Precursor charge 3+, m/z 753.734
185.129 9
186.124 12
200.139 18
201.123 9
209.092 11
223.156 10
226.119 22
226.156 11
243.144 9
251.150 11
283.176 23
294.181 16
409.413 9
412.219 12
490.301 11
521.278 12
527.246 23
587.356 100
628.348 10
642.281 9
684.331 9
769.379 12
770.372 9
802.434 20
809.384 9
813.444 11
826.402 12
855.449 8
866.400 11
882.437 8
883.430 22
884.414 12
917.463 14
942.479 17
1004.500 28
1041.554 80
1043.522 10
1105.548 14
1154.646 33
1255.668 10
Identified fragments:
y2 +FK 294.18
y4 +PV 490.30
y5 +P 587.36
y7 +SQ 802.43
y8 +D 917.46
y9 +S 1004.50
y10 +T 1105.55
b7 813.44
b9 +LD 1041.55
b9^2 521.28
b10 +L 1154.65
b11 +T 1255.67
b11^2 628.35
int. SL 201.12
int. QP 226.12
First choice: VSLERLDLDLTSDSQPPVFK
Confidence: 90%
Chemical formula: C100H163N25O34
Matched intensity: 56%
Bonds covered: 9 of 19
Species: Mus musculus
Observed mass: 2258.180 Da
Order not shown by the fragments: V1-D7, L8-D9, S14-Q15, P17-V18, F19-K20

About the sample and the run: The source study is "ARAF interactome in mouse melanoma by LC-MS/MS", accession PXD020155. Species of origin: Mus musculus. Experimental condition: strain: NRAS-mutated mouse melanoma cells; material: cultured melanoma cells; medium: HAM F-12 with 10% fetal bovine serum; extract: anti-ARAF immunoprecipitation, on-bead tryptic digest. Cleavage enzyme: trypsin. Measured on Q Exactive HF-X (HCD).